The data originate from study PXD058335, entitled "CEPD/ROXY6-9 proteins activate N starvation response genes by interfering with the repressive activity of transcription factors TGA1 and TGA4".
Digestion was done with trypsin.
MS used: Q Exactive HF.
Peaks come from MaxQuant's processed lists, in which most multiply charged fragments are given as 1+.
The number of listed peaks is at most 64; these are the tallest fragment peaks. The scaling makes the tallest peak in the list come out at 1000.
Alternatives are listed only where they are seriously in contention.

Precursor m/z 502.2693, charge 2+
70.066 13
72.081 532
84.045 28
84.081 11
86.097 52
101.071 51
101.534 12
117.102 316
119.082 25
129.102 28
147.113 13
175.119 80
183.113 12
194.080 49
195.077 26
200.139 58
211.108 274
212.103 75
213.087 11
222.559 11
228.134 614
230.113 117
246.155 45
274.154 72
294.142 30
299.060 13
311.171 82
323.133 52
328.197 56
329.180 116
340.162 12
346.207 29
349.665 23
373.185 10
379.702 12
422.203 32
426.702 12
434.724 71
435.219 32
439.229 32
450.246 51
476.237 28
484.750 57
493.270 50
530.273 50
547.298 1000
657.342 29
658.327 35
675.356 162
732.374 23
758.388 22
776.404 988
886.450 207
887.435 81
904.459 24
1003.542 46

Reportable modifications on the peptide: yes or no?
No, nothing to report.

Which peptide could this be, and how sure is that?
VQTQPGFAR
Conf.: 0.99

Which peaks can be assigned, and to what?
immonium P = 70.07 | immonium V = 72.08 | immonium Q-NH3 = 84.05 | immonium Q = 101.07 | y1 = 175.12 | a2 = 200.14 | b2-NH3 = 211.11 | int. QT-H2O = 212.10 | b2 = 228.13 | int. QT = 230.11 | y2 = 246.16 | y5^2 = 274.15 | b3-H2O = 311.17 | b3 = 329.18 | int. PGFA = 373.19 | y7-H2O^2 = 379.70 | b4-H2O = 439.23 | y4 = 450.25 | precursor-H2O^2 = 493.27 | y5-NH3 = 530.27 | y5 = 547.30 | y6-NH3 = 658.33 | y6 = 675.36 | b7 = 758.39 | y7 = 776.40 | y8-H2O = 886.45 | y8-NH3 = 887.44 | y8 = 904.46

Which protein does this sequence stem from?
Mitochondrial phosphate carrier protein 2, mitochondrial (MPT2, Q9M2Z8), residues 192 to 200 (not unique: other genes encoding it, 3).

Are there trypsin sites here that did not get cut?
Zero.

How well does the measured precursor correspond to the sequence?
The expected m/z is 502.2696, making the error -0.6 ppm.

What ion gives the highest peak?
m/z 547.298, ion y5, the last 5 residues (PGFAR), charge 1+.